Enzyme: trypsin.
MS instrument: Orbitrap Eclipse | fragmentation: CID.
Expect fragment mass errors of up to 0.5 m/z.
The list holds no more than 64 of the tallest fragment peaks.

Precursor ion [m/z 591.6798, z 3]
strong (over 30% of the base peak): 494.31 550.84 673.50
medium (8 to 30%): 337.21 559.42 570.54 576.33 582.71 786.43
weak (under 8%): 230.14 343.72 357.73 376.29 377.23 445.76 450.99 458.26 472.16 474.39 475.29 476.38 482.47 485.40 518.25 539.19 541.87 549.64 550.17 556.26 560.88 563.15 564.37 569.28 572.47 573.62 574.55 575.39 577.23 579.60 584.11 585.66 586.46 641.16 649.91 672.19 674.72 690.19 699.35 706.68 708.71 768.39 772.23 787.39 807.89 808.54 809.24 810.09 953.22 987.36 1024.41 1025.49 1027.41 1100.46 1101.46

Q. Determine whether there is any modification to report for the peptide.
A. Yes, specifically a TMT 6/10/11-plex tag on the N-terminus and a TMT 6/10/11-plex tag on K12.

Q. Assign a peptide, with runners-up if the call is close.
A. (tmt)-QRAEGTDIPTVK(tmt) (confidence 0.99)

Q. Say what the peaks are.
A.
494.31 b(7)++
673.50 y(4)+
550.84 b(8)++
786.43 y(5)+
576.33 y(3)+
337.21 y(4)++
559.42 y(3)-NH3+
376.29 y(1)+
475.29 y(2)+
1100.46 b(8)+
787.39 y(5)+ 13C
649.91 b(10)++
1101.46 b(8)+ 13C
987.36 b(7)+
357.73 b(4)++
541.87 b(8)-H2O++
476.38 y(2)+ 13C
377.23 y(1)+ 13C

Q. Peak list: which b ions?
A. b4, b7, b8 and b10.